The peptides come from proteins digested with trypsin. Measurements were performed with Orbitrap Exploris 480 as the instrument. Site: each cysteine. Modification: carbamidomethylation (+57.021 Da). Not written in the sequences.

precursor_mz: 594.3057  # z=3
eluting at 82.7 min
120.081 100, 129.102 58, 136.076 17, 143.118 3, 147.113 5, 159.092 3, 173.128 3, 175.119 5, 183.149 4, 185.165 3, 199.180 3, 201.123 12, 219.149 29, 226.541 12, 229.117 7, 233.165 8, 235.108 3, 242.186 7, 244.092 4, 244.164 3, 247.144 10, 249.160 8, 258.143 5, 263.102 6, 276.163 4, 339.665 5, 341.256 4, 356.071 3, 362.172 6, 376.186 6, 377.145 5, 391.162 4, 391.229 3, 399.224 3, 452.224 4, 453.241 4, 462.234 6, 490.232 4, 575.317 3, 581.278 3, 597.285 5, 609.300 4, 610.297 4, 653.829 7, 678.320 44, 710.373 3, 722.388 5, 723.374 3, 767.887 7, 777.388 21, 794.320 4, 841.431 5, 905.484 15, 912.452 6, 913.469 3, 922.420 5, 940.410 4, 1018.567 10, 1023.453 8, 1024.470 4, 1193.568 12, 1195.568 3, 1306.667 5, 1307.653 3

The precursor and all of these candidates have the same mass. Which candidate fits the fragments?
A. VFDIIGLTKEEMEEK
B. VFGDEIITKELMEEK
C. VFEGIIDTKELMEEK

Answer A: VFDIIGLTKEEMEEK.

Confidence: very high, 99%
Peak identities:
mz,ion
147.11,y1
794.32,y6
922.42,y7
1023.45,y8
1193.57,y10
597.29,y10(2+)
1306.67,y11
653.83,y11(2+)
710.37,y12(2+)
767.89,y13(2+)
841.43,y14(2+)
247.14,b2
362.17,b3
129.10,y1-H2O
258.14,y2-H2O
219.15,a2
376.19,FDI internal
399.22,DIIG internal
120.08,imm F